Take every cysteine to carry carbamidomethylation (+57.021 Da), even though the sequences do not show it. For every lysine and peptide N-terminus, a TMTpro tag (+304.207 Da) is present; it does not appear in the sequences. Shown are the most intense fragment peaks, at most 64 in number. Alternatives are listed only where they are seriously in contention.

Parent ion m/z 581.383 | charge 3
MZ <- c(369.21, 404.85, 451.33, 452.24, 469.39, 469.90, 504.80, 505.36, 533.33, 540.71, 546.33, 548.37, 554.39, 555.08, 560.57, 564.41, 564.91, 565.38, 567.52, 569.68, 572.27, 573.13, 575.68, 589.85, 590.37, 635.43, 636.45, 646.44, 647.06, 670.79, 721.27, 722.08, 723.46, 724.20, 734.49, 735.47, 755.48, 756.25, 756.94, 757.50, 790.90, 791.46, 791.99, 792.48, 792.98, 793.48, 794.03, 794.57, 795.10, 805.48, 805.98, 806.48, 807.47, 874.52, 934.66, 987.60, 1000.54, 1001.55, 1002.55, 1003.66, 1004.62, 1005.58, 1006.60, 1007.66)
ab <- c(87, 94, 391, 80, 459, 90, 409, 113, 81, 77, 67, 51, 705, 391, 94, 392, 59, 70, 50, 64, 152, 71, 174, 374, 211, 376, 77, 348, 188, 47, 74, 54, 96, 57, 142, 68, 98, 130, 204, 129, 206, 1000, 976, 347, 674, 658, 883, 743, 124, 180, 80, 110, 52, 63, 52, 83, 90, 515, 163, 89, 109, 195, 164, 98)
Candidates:
1) KAEAVALK | 0.99
Chemical formula: C61[13C]21H143N13[15N]6O20
Theoretical neutral mass: 1741.1283 Da
Matched intensity: 33%
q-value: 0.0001
Observed mass: 1741.127 Da
Order not shown by the fragments: none
Assignments: b5++ at 554.39; b3++ at 469.39; b4++ at 504.80; y2 at 564.41; y1 at 451.33; y3 at 635.43; b6++ at 589.85; b7++ at 646.44; y7 at 1005.58; y5 at 805.48; precursor-H2O+++ at 575.68; y4 at 734.49; b2++ at 404.85; b1++ at 369.21; y7-H2O at 987.60; y1 13C at 452.24; y3 13C at 636.45; y4 13C at 735.47; y2-H2O at 546.33; y6 at 934.66

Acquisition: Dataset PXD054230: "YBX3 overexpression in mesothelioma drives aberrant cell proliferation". Sample source (organism): Homo sapiens. Recorded for this sample: material: cultured cells; mixed conditions: mesothelioma patient-derived cell lines 7T, 8T, 13T and healthy primary control cells. Protein digestion was performed with trypsin. Note that the data were acquired on Orbitrap Fusion Lumos with CID fragmentation. Fragment m/z values are accurate only to about 0.5.